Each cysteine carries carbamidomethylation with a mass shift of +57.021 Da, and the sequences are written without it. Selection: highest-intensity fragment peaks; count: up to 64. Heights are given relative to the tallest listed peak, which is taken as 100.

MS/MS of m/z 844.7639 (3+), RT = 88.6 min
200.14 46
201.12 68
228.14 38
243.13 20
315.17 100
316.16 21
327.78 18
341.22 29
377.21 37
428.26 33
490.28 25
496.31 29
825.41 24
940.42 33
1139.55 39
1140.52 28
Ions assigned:
m/z 200.14: int. LN-CO
m/z 201.12: b2
m/z 228.14: int. LN
m/z 243.13: int. LE
m/z 315.17: b3
m/z 341.22: int. LNL
m/z 377.21: y3
m/z 428.26: b4
m/z 490.28: y4
m/z 825.41: y7
m/z 1139.55: y10
Sequence: SLNLLEEVTSGHITVNGYDLTEK (prob. 0.90)
PTMs: none
Chemical formula: C110H178N28O40
Theoretical neutral mass: 2531.2755 Da
Error: -2.2 ppm
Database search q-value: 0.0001
From protein: Amino acid ABC transporter, ATP-binding protein (SP_1242, A0A0H2UQ97)
Location: 50-72

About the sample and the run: The sample was sourced from Streptococcus pneumoniae TIGR4. Conditions of this sample: strain: TIGR4; material: purified 70S ribosome; extract: in-gel trypsin digest, three gel slices. Proteolytic enzyme: trypsin. Acquired on Q Exactive HF.